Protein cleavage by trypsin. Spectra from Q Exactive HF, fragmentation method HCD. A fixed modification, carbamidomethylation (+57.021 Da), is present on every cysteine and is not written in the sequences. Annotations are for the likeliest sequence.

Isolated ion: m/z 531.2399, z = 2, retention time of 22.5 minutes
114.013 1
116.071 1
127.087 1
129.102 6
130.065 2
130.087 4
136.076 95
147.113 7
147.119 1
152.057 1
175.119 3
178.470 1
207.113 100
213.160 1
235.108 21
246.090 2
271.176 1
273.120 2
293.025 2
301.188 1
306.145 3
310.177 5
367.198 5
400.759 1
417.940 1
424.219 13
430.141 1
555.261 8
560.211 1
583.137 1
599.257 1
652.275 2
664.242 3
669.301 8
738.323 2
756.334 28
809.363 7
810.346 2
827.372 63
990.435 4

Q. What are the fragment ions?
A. 147.113: y1, 310.177: y2, 367.198: y3, 424.219: y4, 555.261: y5, 669.301: y6, 756.334: y7, 827.372: y8, 990.435: y9, 235.108: b2, 306.145: b3, 129.102: y1-H2O, 130.087: y1-NH3, 652.275: y6-NH3, 738.323: y7-H2O, 809.363: y8-H2O, 810.346: y8-NH3, 207.113: a2, 246.090: internal NM, 273.120: internal ASN, 136.076: immonium Y

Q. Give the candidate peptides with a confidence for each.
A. AYASNMGGYK (secure)

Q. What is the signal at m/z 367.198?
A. At m/z 367.198: y3, corresponding to the last 3 residues (GYK), charge 1+.